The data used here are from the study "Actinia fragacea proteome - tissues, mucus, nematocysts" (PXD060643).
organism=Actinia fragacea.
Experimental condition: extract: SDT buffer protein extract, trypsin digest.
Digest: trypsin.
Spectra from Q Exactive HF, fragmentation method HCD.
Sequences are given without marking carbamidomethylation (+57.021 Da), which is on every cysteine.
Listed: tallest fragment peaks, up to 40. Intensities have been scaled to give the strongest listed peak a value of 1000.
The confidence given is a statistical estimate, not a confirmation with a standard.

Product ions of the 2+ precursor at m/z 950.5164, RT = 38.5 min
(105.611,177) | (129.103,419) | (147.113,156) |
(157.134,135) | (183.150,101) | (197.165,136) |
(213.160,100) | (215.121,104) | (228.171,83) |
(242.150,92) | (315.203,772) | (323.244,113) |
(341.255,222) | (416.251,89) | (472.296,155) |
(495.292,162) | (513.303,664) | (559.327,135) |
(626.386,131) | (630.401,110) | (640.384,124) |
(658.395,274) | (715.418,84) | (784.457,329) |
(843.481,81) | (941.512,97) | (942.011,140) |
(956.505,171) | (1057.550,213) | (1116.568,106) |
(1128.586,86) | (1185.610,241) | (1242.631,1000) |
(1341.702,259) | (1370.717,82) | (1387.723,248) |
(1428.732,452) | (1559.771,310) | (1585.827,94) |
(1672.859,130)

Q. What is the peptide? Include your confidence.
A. KVIMSVGGATGDGTLPTPAK
Confidence: 99%

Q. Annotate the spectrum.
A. 129.103 [y1-H2O], 147.113 [y1], 213.160 [internal-VI], 228.171 [b2], 315.203 [y3], 323.244 [b3-H2O], 341.255 [b3], 416.251 [y4], 472.296 [b4], 495.292 [y5-H2O], 513.303 [y5], 559.327 [b5], 626.386 [y6], 630.401 [a6], 640.384 [b6-H2O], 658.395 [b6], 715.418 [b7], 784.457 [y8], 843.481 [b9], 941.512 [prec-H2O++], 942.011 [prec-H2O++ iso1], 956.505 [y10], 1057.550 [y11], 1116.568 [b12], 1128.586 [y12], 1185.610 [y13], 1242.631 [y14], 1341.702 [y15], 1387.723 [b15], 1428.732 [y16], 1559.771 [y17], 1585.827 [b17], 1672.859 [y18]

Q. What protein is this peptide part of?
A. chitinase (LOC116307000, A0A6P8J0J2, Actinia tenebrosa), residues 119 to 138.